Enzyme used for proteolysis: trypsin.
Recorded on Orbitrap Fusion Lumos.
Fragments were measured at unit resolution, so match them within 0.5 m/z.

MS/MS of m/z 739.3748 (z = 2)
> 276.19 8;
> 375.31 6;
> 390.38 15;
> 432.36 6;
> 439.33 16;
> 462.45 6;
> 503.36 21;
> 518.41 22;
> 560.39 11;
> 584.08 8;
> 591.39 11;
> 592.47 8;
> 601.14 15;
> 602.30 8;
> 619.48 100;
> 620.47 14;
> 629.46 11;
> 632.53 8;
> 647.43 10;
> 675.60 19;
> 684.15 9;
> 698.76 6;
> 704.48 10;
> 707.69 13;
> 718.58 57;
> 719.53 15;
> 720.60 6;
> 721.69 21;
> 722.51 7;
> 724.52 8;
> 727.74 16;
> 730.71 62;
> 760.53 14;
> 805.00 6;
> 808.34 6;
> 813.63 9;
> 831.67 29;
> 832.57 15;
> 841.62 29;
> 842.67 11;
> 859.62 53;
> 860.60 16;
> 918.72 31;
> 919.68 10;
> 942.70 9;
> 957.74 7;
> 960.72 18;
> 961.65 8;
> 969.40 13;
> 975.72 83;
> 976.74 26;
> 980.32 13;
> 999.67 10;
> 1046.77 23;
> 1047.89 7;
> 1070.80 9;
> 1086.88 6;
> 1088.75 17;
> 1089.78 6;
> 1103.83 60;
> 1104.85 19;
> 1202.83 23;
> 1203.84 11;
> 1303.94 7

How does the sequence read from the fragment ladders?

Charge 2+ and m/z 739.3748 put the neutral mass of the precursor at 1476.735 Da.

Series: y; read from: C-terminus; start: water plus a proton (19.018):
y(n) 390.38: +371.36 = an unread stretch
y(n) 518.41: +128.03 = K/Q
y(n) 619.48: +101.07 = T
y(n) 718.58: +99.10 = V
y(n) 831.67: +113.09 = L/I
y(n) 918.72: +87.05 = S
y(n) 975.72: +57.00 = G
y(n) 1046.77: +71.05 = A
y(n) 1103.83: +57.06 = G
y(n) 1202.83: +99.00 = V
The last y ion falls 274.91 short of MH+, which corresponds to possibly F + K/Q, or K/Q + M(+15.99) (order not shown)

b ions read from the N-terminal end; the starting point is a proton (1.007):
b(n) 375.31: +374.30 = an unread stretch
b(n) 432.36: +57.05 = G
b(n) 503.36: +71.00 = A
b(n) 560.39: +57.03 = G
b(n) 647.43: +87.04 = S
b(n) 760.53: +113.10 = L/I
b(n) 859.62: +99.09 = V
b(n) 960.72: +101.10 = T
b(n) 1088.75: +128.03 = K/Q
b(n) 1303.94: +215.19 = possibly K/Q + S, or N + T (order not shown)
Mass difference, last b ion to MH+ minus H2O: 155.79 = R

Sequence with mass gaps: (274.91 Da)VGAGSLVT(K/Q)(215.19 Da)R. L = Leu or Ile.

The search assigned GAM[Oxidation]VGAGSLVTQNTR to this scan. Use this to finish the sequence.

Gap 274.91 -> GAM[Oxidation] (275.094)
Gap 215.19 -> NT (215.091)
Peptide mass: 1476.735 Da (calculated).

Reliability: very high
Peaks accounted for: b4 = 375.31 | y3 = 390.38 | b5 = 432.36 | b6 = 503.36 | y4 = 518.41 | b7 = 560.39 | y5 = 619.48 | y5 isotope = 620.47 | b8-H2O = 629.46 | b8 = 647.43 | y13++ = 675.60 | y6 = 718.58 | y6 isotope = 719.53 | precursor-H2O++ = 730.71 | b9 = 760.53 | y7-H2O = 813.63 | y7 = 831.67 | y7 isotope = 832.57 | b10-H2O = 841.62 | b10-H2O isotope = 842.67 | b10 = 859.62 | b10 isotope = 860.60 | y8 = 918.72 | y8 isotope = 919.68 | b11-H2O = 942.70 | y9-H2O = 957.74 | b11 = 960.72 | b11 isotope = 961.65 | y9 = 975.72 | y9 isotope = 976.74 | y10 = 1046.77 | y10 isotope = 1047.89 | b12-H2O = 1070.80 | y11-NH3 = 1086.88 | b12 = 1088.75 | b12 isotope = 1089.78 | y11 = 1103.83 | y11 isotope = 1104.85 | y12 = 1202.83 | y12 isotope = 1203.84 | b14 = 1303.94